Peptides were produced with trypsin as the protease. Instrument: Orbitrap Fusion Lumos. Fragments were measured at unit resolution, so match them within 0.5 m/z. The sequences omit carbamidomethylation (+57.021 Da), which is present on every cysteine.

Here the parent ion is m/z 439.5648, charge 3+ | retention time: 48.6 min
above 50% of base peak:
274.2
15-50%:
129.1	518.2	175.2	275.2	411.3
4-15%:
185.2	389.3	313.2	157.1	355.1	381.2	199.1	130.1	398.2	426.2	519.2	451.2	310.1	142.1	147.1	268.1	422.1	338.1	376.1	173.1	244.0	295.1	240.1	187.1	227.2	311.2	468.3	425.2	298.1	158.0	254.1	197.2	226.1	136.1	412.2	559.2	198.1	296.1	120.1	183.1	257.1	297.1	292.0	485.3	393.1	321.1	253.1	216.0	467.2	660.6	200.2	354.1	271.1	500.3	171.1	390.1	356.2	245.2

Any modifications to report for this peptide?
No reportable modification.

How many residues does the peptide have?
A total of 11 residues.

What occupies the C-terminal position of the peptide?
Arginine [R].

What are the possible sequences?
NEKLNSLEDVR
Probability: 99%

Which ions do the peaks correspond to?
157.1: y1-H2O, 175.2: y1, 244.0: b2, 274.2: y2, 355.1: b3-NH3, 389.3: y3, 485.3: b4, 518.2: y4, 519.2: y4 iso1

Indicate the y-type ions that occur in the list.
y1, y2, y3 and y4.

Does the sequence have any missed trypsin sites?
No cut occurred after K3, so the count is 1.

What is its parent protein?
Catalase HPII (katE, P21179), residues 62 to 72.